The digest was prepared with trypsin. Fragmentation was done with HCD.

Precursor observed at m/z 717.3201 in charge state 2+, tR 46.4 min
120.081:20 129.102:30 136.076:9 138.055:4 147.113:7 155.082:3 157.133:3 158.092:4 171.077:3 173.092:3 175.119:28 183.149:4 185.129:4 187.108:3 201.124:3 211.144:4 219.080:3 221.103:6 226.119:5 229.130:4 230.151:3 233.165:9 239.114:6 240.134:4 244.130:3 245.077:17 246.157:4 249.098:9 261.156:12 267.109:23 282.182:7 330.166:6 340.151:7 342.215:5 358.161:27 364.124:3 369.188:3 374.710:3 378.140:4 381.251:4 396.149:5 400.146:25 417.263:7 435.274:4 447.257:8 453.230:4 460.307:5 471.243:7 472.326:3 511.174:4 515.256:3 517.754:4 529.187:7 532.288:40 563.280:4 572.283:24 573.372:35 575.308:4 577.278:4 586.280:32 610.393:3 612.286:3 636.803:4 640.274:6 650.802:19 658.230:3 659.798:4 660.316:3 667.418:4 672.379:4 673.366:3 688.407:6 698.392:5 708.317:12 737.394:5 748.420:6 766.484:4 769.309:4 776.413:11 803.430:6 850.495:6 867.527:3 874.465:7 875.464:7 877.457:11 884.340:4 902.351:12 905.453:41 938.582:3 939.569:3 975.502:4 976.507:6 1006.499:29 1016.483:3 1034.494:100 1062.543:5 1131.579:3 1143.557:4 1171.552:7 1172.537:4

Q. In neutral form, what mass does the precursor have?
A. M = (m/z − 1.00728) × 2 = 1432.626 Da.

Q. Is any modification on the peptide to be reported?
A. None to report.

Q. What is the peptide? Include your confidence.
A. FLRDPFEEHED
Estimated confidence: firm
Alternatives: -

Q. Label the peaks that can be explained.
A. b(8) 1034.494, b(7) 905.453, b(4) 532.288, b(9)++ 586.280, a(8) 1006.499, y(3) 400.146, internal EH 267.109, immonium F 120.081, b(10)++ 650.802, y(2)-H2O 245.077, y(7) 902.351, b(2) 261.156, parent-H2O++ 708.317, b(6) 776.413, a(7) 877.457, a(2) 233.165, internal EH-H2O 249.098, b(9) 1171.552, y(4) 529.187, b(3) 417.263, internal EH-CO 239.114, internal PFEEH 640.274, internal EEH 396.149, b(7)++ 453.230, y(4)-H2O 511.174, a(9) 1143.557, y(7)-H2O 884.340, b(9)-H2O++ 577.278, b(8)++ 517.754, internal EEH-H2O 378.140, y(5) 658.230, b(4)-NH3 515.256, b(8)-H2O 1016.483, internal RDP 369.188

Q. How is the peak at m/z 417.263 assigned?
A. m/z 417.263, ion b(3), the first 3 residues (FLR), charge 1+.